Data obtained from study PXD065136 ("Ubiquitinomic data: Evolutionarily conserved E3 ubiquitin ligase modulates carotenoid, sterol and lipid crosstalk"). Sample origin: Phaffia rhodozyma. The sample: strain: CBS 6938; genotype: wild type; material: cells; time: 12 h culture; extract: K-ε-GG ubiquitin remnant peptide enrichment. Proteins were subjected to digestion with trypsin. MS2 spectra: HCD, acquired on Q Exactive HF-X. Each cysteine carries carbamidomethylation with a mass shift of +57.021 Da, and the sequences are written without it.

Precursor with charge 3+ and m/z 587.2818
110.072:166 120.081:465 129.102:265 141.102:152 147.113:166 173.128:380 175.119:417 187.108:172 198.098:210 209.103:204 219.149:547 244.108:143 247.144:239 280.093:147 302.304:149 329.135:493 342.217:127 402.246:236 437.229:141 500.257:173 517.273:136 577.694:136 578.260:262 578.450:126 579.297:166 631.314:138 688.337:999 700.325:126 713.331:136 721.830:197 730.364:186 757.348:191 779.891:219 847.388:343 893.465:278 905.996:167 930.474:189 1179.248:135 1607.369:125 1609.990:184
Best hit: FVAHGCTGK(+114.04)GNDQVR
Confidence in the match: secure, 99%
Other possibilities: none
Modifications: a diglycine remnant of ubiquitin on K9
Formula: C72H114N26O24S
Mass error: +0.9 ppm
Backbone bonds with an ion: 8 of 14
Organism: Phaffia rhodozyma
Residues the ladder does not order: F1-V2, H4-G8, Q13-V14
Fragment assignments: 175.119 (y1), 402.246 (y3), 517.273 (y4), 631.314 (y5), 688.337 (y6), 930.474 (y7), 721.830 (y12++), 757.348 (y13++), 247.144 (b2), 437.229 (b4-H2O), 219.149 (a2), 209.103 (int(AH)), 110.072 (imm(H)), 120.081 (imm(F))